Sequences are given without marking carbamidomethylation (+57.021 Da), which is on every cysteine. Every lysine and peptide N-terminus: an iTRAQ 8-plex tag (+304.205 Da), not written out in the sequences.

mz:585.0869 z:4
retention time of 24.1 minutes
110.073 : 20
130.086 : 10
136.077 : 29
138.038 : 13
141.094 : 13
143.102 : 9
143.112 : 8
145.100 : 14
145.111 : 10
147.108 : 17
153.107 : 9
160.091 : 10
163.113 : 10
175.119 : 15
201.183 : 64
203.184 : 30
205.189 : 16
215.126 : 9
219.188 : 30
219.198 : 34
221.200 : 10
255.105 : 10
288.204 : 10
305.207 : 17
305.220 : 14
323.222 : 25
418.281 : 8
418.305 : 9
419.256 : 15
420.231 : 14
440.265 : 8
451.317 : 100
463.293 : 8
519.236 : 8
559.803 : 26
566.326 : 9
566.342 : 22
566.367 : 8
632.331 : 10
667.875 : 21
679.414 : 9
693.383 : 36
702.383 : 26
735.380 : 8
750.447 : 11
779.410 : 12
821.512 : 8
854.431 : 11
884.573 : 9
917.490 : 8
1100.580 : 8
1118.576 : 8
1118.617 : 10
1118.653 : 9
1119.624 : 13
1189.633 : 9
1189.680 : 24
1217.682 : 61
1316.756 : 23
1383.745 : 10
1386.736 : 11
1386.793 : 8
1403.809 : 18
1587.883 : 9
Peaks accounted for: y(1) = 451.317 | b(8)^2 = 559.803 | y(2) = 566.342 | b(11)-18^2 = 693.383 | b(11)^2 = 702.383 | y(5) = 821.512 | b(8)-18 = 1100.580 | b(8) = 1118.617 | b(8)+i = 1119.624 | a(9) = 1189.680 | b(9) = 1217.682 | b(10) = 1316.756 | b(11)-17 = 1386.736 | b(13) = 1587.883
Putative IDs:
* TVVRDEGGVVSLAALDK [firm, 99%]
Molecular formula: C88[13C]14H177N27[15N]2O32 | Theoretical neutral mass: 2336.3525 Da | Explained intensity: 35% | Bond coverage: 8 of 16 | Observed mass: 2336.318 Da

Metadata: Organism: Arachis hypogaea. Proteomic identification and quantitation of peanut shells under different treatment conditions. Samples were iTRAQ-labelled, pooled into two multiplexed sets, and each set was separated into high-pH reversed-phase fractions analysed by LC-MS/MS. Experimental condition: run type: fraction series; material: shell; extract: high-pH reversed-phase peptide fraction; itraq channels: mixed treatment conditions. Digestion was done with trypsin. Acquisition instrument: TripleTOF 5600.